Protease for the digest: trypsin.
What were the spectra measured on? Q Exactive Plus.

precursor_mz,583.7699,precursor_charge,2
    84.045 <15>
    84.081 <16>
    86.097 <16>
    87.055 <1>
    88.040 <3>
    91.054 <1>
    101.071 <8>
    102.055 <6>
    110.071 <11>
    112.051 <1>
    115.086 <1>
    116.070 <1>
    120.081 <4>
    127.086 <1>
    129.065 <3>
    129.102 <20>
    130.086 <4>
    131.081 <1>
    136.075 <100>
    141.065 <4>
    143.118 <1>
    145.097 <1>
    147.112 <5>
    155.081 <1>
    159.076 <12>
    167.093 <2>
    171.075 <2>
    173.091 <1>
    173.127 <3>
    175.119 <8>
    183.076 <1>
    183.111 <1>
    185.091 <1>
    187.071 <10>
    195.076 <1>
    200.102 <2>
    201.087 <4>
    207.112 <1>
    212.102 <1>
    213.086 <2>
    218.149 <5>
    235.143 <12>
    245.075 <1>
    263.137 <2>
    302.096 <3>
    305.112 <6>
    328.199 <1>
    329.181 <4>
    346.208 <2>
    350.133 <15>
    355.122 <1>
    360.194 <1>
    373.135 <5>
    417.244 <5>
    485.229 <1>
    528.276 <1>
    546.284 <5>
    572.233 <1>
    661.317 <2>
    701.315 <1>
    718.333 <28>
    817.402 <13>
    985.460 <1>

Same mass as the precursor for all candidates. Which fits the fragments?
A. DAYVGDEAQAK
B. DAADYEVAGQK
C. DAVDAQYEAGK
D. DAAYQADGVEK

Option A.

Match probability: 99%
Annotation:
84.045 immonium E-H2O
84.081 immonium K-NH3
88.040 a1
101.071 immonium Q
102.055 immonium E
129.102 y1-H2O
130.086 y1-NH3
136.075 immonium Y
147.112 y1
159.076 a2
173.091 int. EA-CO
183.076 int. EA-H2O
187.071 b2
200.102 int. AQ
201.087 int. EA
218.149 y2
235.143 int. YV-CO
245.075 int. DE
263.137 int. YV
302.096 int. GDE
328.199 y3-H2O
329.181 y3-NH3
346.208 y3
350.133 b3
373.135 int. GDEA
417.244 y4
528.276 y5-H2O
546.284 y5
661.317 y6
718.333 y7
817.402 y8